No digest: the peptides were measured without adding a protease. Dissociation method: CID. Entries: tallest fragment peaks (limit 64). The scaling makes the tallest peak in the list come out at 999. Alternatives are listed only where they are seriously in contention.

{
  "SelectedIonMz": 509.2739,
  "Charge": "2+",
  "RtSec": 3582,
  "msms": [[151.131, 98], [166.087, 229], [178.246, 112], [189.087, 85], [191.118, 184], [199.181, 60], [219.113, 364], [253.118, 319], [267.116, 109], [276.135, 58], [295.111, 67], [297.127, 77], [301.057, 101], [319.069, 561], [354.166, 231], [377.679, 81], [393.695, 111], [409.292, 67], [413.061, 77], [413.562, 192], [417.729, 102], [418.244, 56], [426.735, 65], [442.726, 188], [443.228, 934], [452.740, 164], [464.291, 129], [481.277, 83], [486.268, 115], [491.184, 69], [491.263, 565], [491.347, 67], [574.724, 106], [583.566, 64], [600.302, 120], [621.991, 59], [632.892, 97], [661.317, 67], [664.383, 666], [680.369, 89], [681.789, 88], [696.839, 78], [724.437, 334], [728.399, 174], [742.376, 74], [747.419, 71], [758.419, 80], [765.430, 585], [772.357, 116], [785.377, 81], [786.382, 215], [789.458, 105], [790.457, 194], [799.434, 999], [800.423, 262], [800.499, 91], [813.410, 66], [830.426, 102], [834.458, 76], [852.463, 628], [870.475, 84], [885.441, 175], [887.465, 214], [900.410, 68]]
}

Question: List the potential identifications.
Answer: FAAKFVTSF
Chance of being right: 99%

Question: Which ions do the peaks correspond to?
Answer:
166.09 → y1
189.09 → TS internal
191.12 → a2
219.11 → b2
253.12 → y2
354.17 → y3
417.73 → b8-H2O(2+)
418.24 → b4
426.74 → b8(2+)
600.30 → y5
664.38 → b6
728.40 → y6
747.42 → b7-H2O
765.43 → b7
799.43 → y7
834.46 → b8-H2O
852.46 → b8
870.48 → y8

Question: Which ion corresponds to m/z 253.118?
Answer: That's y2 at m/z 253.118, in other words the last 2 residues (SF), charge 1+.

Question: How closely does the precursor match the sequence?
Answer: The theoretical value, m/z 509.2738, yields a relative error of +0.1 ppm.

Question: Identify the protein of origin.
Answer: Condensin complex subunit 3 (NCAPG, Q9BPX3), residues 71 to 79.

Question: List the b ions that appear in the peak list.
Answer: b2, b4, b6, b7 and b8.